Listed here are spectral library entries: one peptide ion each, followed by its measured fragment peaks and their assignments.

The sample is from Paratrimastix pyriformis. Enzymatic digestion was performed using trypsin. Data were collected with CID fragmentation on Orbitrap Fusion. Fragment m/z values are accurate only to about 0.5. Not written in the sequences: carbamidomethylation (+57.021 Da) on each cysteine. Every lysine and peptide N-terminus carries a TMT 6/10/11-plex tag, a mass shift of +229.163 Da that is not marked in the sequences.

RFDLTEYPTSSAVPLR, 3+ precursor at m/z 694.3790
230.26; 4
273.21; 3
276.29; 3
288.55; 5
301.21; 6
324.74; 33 = b3^2
337.55; 8
338.30; 3
368.16; 5
376.35; 3
385.21; 15 = y3
386.30; 6
409.70; 5
414.29; 10
417.81; 3
422.86; 4
431.92; 10 = b5^2
455.43; 3
464.25; 23 = y9^2
474.24; 7
482.44; 13
484.33; 11 = y4
487.21; 7
496.31; 83 = b6^2
523.38; 3
531.23; 5
533.38; 3 = b2
545.76; 13 = y10^2
555.43; 21 = y5
561.31; 9
563.66; 20
564.29; 4
568.74; 4
577.81; 100 = b7^2
605.23; 4
626.44; 28 = b8^2
630.28; 4
631.04; 3
635.61; 3
636.96; 4
642.33; 25 = y6
645.71; 3
646.50; 4
647.39; 3
648.38; 5 = b3
654.85; 10
662.52; 9
663.65; 3
667.74; 10
673.34; 14
674.36; 9
675.33; 5
676.75; 23 = b9^2
678.43; 4
679.88; 15
680.97; 7
682.51; 20
684.25; 3
685.38; 10
688.25; 15
706.35; 3
711.29; 6
720.58; 7 = b10^2
729.35; 33 = y7
730.25; 6 = y7 iso1
744.64; 4
754.53; 5
755.22; 5
763.89; 10 = b11^2
790.57; 9 = b12-H2O^2
799.48; 17 = b12^2
829.80; 3
830.66; 30 = y8
834.94; 6
840.27; 7
844.43; 4
845.38; 4
849.03; 25
856.23; 3
857.24; 3
897.45; 5
900.95; 3
909.58; 6
916.92; 3
926.80; 4
927.59; 79 = y9
928.69; 14 = y9 iso1
954.19; 8 = b15^2
961.85; 4
962.51; 4
963.67; 7
974.51; 7
991.70; 28 = b6
1090.59; 15 = y10
1091.62; 4 = y10 iso1
1126.64; 3
1137.61; 3 = b7-NH3
1154.67; 30 = b7
1155.58; 6 = b7 iso1
1433.86; 9 = y13
Chance of being right: 0.99

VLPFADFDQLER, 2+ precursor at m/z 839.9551
301.31; 10 = a1
329.24; 20 = b1
400.28; 3 = y3-NH3
414.30; 3 = a2
431.34; 2
434.65; 3
441.40; 3
442.30; 30 = b2
443.03; 3
460.42; 3
478.30; 9
505.14; 2
527.17; 7
528.27; 4
533.21; 2
539.32; 3 = b3
541.63; 3
545.22; 32 = y4
546.17; 4 = y4 iso1
549.31; 5
559.22; 5
577.29; 28
578.55; 3
586.29; 7
587.02; 11
621.63; 2
666.17; 3
670.33; 3
675.60; 6
686.44; 4 = b4
707.75; 3
717.15; 3
720.81; 3
724.76; 3
732.10; 5
736.15; 5
749.45; 4
750.55; 3
752.10; 5
752.87; 4
754.69; 6
756.63; 10
757.45; 6
759.22; 4
760.16; 4
770.03; 3
773.16; 4
774.43; 3
789.31; 6 = y6-H2O
790.43; 16 = y6-NH3
791.38; 100
792.65; 6
799.68; 7
805.67; 3
807.34; 43 = y6
808.62; 5
811.49; 4
813.66; 6
815.77; 3
821.83; 4
828.22; 5
829.68; 4
830.91; 15 = precursor-H2O^2
870.06; 2
871.44; 3
872.52; 32 = b6
889.43; 3
890.52; 2
922.10; 3
922.72; 3
927.88; 3
948.25; 3
967.22; 2
971.36; 3
1002.03; 3
1002.96; 32
1003.90; 4
1007.98; 7
1008.62; 7
1009.74; 3
1014.55; 3
1019.69; 3 = b7
1026.87; 6
1035.76; 3
1052.35; 5
1075.79; 5
1134.75; 38 = b8
1140.60; 5 = y9
1144.47; 2
1145.54; 4
1158.48; 5
1237.73; 71 = y10
1238.73; 10 = y10 iso1
1239.86; 3
1262.75; 6 = b9
1350.87; 25 = y11
1449.82; 3
1504.95; 8 = b11
1522.79; 8
1523.80; 6
Chance of being right: 0.99